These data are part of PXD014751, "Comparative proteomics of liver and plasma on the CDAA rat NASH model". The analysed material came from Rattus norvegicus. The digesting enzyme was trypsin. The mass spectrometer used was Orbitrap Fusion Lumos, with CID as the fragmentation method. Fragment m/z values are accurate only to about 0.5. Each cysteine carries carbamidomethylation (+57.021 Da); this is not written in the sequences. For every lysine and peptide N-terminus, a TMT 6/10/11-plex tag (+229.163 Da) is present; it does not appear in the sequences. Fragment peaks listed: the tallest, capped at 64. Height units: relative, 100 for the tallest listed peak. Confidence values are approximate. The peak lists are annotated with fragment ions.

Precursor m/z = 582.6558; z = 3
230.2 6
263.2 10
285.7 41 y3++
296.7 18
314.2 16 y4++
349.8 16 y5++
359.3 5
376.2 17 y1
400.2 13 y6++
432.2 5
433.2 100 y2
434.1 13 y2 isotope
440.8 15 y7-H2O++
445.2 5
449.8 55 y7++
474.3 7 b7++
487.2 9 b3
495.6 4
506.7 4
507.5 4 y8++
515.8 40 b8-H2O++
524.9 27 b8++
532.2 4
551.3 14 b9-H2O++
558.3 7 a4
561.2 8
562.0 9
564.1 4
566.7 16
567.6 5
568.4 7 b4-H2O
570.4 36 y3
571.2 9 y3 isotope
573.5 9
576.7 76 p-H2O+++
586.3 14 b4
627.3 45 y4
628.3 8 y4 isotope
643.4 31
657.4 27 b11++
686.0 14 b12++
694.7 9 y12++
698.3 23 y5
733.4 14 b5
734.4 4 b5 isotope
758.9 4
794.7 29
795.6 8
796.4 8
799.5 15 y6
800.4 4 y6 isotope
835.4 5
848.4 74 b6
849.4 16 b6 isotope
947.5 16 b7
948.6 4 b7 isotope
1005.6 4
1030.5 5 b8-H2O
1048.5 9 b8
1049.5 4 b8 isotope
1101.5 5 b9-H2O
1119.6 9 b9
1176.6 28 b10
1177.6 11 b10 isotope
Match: EAGVFDVTAGHGK - very high, 99%
Mods: only the fixed ones
Molecular formula: C72[13C]8H126N18[15N]2O23
Precursor error: -3.3 ppm
Cleavages seen: 11 of 12
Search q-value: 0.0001
Protein's organism: Rattus norvegicus
Termini: one end was not made by the enzyme
Residues the ladder does not order: A2-G3